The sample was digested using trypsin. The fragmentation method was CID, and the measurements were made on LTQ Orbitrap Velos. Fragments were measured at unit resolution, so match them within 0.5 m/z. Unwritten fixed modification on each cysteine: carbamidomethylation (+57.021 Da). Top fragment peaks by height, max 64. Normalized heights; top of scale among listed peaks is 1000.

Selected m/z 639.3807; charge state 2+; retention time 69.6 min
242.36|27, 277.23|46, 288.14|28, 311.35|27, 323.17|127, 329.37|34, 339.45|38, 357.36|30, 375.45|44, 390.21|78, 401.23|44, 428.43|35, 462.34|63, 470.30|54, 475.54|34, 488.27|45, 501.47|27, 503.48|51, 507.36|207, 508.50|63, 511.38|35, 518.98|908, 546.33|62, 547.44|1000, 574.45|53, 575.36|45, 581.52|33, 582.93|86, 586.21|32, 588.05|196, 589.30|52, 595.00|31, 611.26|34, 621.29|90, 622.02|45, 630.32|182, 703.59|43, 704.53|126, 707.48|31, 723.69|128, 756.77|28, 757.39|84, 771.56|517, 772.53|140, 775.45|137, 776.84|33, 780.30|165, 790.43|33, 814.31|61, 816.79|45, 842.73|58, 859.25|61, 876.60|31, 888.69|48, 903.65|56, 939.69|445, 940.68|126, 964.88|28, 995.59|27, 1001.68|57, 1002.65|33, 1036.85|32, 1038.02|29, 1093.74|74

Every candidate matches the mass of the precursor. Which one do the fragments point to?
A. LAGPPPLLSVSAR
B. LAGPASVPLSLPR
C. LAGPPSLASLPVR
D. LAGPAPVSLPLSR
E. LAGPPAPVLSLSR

Candidate E. Matching b and y ions: 10 for A, 9 for B, 11 for C, 13 for D and 18 for E.

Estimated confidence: 0.99
Peak assignments: 242.36 is b3+, 311.35 is a4+, 357.36 is y3-H2O+, 375.45 is y3+, 462.34 is y4+, 507.36 is b6+, 508.50 is b6+ 13C, 518.98 is y10++, 547.44 is y11++, 582.93 is y12++, 630.32 is parent-H2O++, 703.59 is b8+, 771.56 is y7+, 772.53 is y7+ 13C, 842.73 is y8+, 903.65 is b10+, 939.69 is y9+, 940.68 is y9+ 13C, 1093.74 is y11+